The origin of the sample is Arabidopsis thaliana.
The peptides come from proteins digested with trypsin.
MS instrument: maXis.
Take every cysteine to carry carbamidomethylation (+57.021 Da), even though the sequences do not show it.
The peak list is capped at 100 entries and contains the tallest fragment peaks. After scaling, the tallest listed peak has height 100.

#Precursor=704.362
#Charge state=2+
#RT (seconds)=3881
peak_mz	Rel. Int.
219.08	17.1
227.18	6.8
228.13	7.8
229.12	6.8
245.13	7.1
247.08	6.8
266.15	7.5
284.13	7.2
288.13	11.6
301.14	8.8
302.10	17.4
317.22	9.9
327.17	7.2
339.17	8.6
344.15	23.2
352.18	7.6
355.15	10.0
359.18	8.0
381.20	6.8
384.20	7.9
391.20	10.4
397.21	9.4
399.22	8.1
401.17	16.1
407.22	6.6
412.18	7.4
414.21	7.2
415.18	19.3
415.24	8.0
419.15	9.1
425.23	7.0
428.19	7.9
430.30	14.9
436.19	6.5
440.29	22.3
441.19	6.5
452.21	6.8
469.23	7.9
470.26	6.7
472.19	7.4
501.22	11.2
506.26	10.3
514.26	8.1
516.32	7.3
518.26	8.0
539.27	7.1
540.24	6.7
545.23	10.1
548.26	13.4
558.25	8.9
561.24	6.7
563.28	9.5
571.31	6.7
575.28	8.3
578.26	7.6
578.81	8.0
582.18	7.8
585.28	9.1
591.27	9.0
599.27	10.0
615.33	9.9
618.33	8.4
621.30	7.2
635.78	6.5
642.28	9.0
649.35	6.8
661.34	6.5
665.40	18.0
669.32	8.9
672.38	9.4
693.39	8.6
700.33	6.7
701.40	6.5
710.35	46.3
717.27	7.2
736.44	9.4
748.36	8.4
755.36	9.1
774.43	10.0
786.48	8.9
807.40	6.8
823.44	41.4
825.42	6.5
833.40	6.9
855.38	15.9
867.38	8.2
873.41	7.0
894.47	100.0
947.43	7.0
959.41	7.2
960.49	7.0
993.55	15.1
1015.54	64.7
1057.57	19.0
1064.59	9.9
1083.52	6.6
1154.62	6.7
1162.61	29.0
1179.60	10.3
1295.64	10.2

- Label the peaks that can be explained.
  506.26 y4, 563.28 y5, 710.35 y6, 823.44 y7, 894.47 y8, 993.55 y9, 1064.59 y10, 1179.60 y11, 229.12 b2, 344.15 b3, 415.18 b4, 514.26 b5, 585.28 b6, 302.10 int. DDA

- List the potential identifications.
  LDDAVALFGEMVK
How sure: very strong

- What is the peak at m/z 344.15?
  The signal at m/z 344.15 corresponds to b3, namely the first 3 residues (LDD), charge 1+.

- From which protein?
  Pentatricopeptide repeat-containing protein At1g62670, mitochondrial (At1g62670, Q9SXD1), residues 62 to 74 (not unique: other genes encoding it, 8).